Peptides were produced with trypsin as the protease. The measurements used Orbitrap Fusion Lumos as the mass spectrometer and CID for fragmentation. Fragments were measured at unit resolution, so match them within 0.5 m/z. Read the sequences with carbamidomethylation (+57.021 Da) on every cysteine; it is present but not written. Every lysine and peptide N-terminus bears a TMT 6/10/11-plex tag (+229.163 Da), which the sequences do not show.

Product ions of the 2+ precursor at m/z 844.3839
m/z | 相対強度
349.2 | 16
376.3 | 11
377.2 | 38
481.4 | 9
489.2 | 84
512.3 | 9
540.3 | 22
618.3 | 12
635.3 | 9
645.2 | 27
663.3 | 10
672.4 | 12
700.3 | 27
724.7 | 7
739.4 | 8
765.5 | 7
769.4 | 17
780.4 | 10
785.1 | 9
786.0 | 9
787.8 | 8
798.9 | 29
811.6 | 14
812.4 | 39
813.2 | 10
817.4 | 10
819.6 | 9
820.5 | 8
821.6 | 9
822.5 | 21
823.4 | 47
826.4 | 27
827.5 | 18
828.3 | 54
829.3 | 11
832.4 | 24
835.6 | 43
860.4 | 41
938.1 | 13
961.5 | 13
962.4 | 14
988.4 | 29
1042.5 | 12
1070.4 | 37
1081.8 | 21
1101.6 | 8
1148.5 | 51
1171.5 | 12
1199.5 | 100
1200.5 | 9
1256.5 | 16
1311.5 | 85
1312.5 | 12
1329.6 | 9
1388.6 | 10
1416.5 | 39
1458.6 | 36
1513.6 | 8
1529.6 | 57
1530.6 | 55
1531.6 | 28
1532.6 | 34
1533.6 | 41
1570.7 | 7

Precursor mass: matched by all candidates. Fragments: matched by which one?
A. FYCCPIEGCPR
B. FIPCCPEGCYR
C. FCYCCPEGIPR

A

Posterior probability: 99%
Fragment assignments: 1199.5 [b7], 1311.5 [y10], 489.2 [y4], 828.3 [y7], 1148.5 [y9], 835.6 [precursor-H2O^2], 860.4 [b4], 1416.5 [b9], 377.2 [b1], 1070.4 [b6], 988.4 [y8], 700.3 [b3], 832.4 [a4], 540.3 [b2], 349.2 [a1], 1256.5 [b8], 672.4 [a3], 1312.5 [y10 13C], 1171.5 [a7], 1042.5 [a6], 618.3 [y5], 829.3 [y7 13C], 1388.6 [a9], 1200.5 [b7 13C], 512.3 [a2], 1513.6 [b10]